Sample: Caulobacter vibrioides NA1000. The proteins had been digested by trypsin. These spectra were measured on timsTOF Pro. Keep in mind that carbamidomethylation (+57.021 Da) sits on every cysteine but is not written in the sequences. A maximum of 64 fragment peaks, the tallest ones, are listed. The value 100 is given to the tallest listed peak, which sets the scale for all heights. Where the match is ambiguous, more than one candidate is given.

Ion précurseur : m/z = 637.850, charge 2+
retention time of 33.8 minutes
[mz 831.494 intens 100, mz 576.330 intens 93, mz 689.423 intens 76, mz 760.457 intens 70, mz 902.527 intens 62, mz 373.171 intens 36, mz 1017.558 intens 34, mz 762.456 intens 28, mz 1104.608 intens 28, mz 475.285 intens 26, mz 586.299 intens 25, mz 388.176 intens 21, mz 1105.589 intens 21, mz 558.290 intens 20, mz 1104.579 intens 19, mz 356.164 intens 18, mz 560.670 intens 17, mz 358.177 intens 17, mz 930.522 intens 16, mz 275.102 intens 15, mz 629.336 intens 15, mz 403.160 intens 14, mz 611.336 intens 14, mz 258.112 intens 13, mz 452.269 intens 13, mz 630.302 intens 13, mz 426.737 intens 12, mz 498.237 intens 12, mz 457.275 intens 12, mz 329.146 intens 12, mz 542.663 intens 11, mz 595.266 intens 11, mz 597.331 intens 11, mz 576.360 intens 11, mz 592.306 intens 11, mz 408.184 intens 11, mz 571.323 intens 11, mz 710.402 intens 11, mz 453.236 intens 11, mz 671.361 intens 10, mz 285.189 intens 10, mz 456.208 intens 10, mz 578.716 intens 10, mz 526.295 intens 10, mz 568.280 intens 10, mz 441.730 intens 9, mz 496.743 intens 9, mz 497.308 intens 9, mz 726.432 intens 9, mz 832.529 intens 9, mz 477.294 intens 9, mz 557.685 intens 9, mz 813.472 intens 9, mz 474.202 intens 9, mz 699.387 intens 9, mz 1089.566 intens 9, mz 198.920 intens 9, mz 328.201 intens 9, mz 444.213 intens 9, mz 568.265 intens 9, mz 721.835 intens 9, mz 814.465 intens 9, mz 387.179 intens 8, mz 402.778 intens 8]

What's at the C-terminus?
Lysine, written K.

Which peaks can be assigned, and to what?
475.285  y4
576.330  y5 +T
689.423  y6 +L
760.457  y7 +A
831.494  y8 +A
902.527  y9 +A
1017.558  y10 +D
1104.579  y11 +S
373.171  b4
444.213  b5 +A
457.275  y4-H2O
813.472  y8-H2O
814.465  y8-NH3
568.280  b7-H2O
629.336  parent-NH3^2
329.146  internal DAAA
1105.589  y11 iso1

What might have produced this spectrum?
GLSDAAALTNTLK
Posterior probability: 0.99
Lower-ranked matches: none

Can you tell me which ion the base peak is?
The ion observed at m/z 831.494 is y8. It represents the last 8 residues (AALTNTLK), charge 1+.